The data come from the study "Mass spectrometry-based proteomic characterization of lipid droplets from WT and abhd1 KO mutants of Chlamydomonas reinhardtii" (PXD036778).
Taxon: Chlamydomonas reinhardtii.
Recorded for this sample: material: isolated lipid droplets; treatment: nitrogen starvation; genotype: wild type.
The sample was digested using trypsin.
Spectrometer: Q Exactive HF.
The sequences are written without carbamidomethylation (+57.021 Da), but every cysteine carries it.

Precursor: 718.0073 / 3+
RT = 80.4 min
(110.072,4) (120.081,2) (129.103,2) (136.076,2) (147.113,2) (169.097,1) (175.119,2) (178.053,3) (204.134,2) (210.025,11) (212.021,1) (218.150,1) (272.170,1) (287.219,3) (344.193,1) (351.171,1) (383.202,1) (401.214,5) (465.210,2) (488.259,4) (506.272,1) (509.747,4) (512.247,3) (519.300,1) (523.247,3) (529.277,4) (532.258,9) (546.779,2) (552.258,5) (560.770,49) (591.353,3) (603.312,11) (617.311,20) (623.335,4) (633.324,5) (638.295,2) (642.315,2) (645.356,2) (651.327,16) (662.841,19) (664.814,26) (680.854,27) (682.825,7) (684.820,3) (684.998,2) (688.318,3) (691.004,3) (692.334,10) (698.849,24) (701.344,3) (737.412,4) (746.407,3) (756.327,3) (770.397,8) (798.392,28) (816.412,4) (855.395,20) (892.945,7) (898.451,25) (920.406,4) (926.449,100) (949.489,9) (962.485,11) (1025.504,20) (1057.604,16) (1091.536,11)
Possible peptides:
* RLW[+31.9898]YFQHGLYYQGGM[+15.9949]GK	85%
PTMs: dioxidation on W3 and oxidation on M15 | Elemental formula: C100H138N26O26S | Calculated monoisotopic mass: 2150.9996 Da | Bonds covered: 12 of 16 | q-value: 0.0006 | Source protein: Betaine lipid synthase (BTA1, Q6DN05) | Location: 400-416 | Organism: Chlamydomonas reinhardtii | Measured neutral mass: 2151.000 Da | Stretches of unproven order: R1-W3, Y11-Q12
Matched peaks: 926.449 -> b(6); 560.770 -> b(8)++; 798.392 -> b(5); 898.451 -> a(6); 698.849 -> b(10)++; 1025.504 -> y(10)-CH4SO; 617.311 -> b(9)++; 855.395 -> y(8)-CH4SO; 651.327 -> b(4); 692.334 -> y(7)-CH4SO; 532.258 -> b(7)++; 770.397 -> a(5); 401.214 -> y(5)-CH4SO; 552.258 -> b(8)-NH3++; 488.259 -> b(3); 110.072 -> imm(H); 756.327 -> y(7); 523.247 -> b(7)-H2O++; 136.076 -> imm(Y); 465.210 -> y(5); 129.103 -> y(1)-H2O; 204.134 -> y(2); 120.081 -> imm(F); 147.113 -> y(1); 344.193 -> y(4)-CH4SO; 351.171 -> y(3)